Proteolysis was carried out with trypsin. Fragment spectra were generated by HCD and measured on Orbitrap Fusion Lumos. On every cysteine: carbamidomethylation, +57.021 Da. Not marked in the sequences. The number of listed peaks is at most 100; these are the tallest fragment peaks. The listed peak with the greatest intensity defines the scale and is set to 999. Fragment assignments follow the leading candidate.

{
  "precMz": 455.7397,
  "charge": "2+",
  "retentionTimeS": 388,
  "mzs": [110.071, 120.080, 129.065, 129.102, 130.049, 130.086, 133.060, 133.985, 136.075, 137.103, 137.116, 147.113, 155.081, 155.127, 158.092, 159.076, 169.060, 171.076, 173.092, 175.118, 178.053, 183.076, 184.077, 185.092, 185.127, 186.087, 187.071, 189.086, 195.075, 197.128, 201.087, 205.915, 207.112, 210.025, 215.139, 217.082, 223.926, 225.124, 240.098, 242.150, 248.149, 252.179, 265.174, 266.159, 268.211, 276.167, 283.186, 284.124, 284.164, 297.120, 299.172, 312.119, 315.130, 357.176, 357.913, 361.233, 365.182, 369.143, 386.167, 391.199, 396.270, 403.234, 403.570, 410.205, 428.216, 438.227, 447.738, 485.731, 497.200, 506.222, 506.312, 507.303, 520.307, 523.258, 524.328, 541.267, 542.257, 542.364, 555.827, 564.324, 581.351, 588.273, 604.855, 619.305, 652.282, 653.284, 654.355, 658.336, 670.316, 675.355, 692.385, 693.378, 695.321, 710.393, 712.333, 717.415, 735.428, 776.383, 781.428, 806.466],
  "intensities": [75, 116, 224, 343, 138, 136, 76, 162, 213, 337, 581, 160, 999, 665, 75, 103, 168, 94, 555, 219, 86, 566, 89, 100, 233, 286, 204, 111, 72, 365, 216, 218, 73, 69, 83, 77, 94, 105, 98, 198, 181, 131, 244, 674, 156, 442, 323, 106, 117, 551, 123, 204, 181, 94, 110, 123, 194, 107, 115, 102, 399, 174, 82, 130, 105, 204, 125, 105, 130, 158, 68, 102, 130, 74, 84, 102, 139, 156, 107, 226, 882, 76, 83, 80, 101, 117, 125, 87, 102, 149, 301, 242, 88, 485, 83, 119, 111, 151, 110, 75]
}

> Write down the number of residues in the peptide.
Number of residues: 8.

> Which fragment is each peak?
155.127: y1 | 283.186: y2 | 396.270: y3 | 524.328: y4 | 581.351: y5 | 710.393: y6 | 781.428: y7 | 201.087: b2 | 137.116: y1-H2O | 265.174: y2-H2O | 266.159: y2-NH3 | 507.303: y4-NH3 | 564.324: y5-NH3 | 692.385: y6-H2O | 183.076: b2-H2O | 312.119: b3-H2O | 369.143: b4-H2O | 497.200: b5-H2O | 173.092: a2 | 297.120: int EGQ-H2O | 299.172: int GQL | 315.130: int EGQ | 386.167: int AEGQ | 428.216: int EGQL | 184.077: b2-H2O 13C

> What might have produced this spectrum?
EAEGQLQK[Label:13C(6)15N(2)], 99%

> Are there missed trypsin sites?
Zero missed sites.

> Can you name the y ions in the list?
y1, y2, y3, y4, y5, y6 and y7.

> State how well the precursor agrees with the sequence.
The theoretical value, m/z 455.7396, yields a relative error of +0.2 ppm.